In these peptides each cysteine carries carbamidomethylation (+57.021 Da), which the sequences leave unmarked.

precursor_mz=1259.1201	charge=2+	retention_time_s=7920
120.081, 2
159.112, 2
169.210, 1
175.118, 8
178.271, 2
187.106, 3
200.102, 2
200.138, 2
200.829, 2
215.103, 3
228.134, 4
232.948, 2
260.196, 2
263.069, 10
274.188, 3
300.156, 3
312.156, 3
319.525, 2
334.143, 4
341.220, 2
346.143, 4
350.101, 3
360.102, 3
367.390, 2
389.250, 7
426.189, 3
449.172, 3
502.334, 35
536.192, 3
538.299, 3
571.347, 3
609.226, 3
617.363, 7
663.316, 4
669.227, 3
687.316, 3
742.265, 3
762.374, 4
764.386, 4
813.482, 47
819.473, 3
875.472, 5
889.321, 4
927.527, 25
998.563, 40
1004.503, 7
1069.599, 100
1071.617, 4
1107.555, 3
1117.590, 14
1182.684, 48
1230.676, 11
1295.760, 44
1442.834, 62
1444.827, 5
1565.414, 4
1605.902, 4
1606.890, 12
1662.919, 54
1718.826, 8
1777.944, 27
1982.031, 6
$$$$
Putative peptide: SVM[+15.9949]DSGFDGYFLIAANPVDILTR (prob. 99%)
PTMs: oxidation on M3; Chemical formula: C113H173N27O36S; Monoisotopic mass: 2516.2257 Da; Mass error: -0.0 ppm; Backbone bonds with an ion: 18 of 22; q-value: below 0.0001; Protein match: L-lactate dehydrogenase 2 (ldh2, P65258); Location: 108-130; Species: Staphylococcus aureus; Measured neutral mass: 2516.226 Da; Order taken from the database: S1-V2, G6-F7, P17-V18, L21-T22
Peak labels: {"imm F": 120.081, "a2": 159.112, "y1": 175.118, "b2": 187.106, "internal-VD": 215.103, "internal-M[+15.9949]D": 263.069, "internal-PVD": 312.156, "b3": 334.143, "internal-M[+15.9949]DS": 350.101, "y3": 389.250, "b4": 449.172, "y4": 502.334, "y5": 617.363, "y7": 813.482, "y8": 927.527, "y9": 998.563, "y10": 1069.599, "y11": 1182.684, "y12": 1295.760, "y13": 1442.834, "y14": 1605.902, "y15": 1662.919, "y16": 1777.944, "y18": 1982.031}

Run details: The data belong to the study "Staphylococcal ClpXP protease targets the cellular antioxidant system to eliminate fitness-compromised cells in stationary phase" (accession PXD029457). Source organism: Staphylococcus aureus. The protease used was trypsin. The mass spectrometer was Orbitrap Fusion Lumos.